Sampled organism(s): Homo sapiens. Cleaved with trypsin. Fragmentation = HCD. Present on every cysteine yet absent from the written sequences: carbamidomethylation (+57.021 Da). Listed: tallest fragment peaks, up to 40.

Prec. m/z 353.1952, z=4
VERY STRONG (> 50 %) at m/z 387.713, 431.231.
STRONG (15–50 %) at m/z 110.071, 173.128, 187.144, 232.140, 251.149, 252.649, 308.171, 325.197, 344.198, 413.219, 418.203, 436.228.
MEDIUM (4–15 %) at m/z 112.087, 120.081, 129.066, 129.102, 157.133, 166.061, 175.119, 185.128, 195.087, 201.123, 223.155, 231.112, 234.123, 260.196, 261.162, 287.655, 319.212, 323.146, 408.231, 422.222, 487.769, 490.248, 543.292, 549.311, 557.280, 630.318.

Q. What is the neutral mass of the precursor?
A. (m/z − 1.00728) × 4 = 1408.752 Da.

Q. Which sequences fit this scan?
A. LHGQLSSLRGEGR
Probability: 99%

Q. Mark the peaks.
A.
110.071	H immonium
112.087	R-NH3 immonium
173.128	int LS-CO
175.119	y1
195.087	int HG
201.123	int LS
223.155	a2
232.140	y2
251.149	b2
287.655	y5^2
308.171	b3
323.146	int HGQ
344.198	y6^2
387.713	y7^2
408.231	a4
418.203	y4
422.222	y8-H2O^2
431.231	y8^2
436.228	b4
487.769	y9^2
543.292	y10-NH3^2
549.311	b5
557.280	y5-NH3

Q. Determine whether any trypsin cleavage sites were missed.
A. Total missed: 1 (after R9).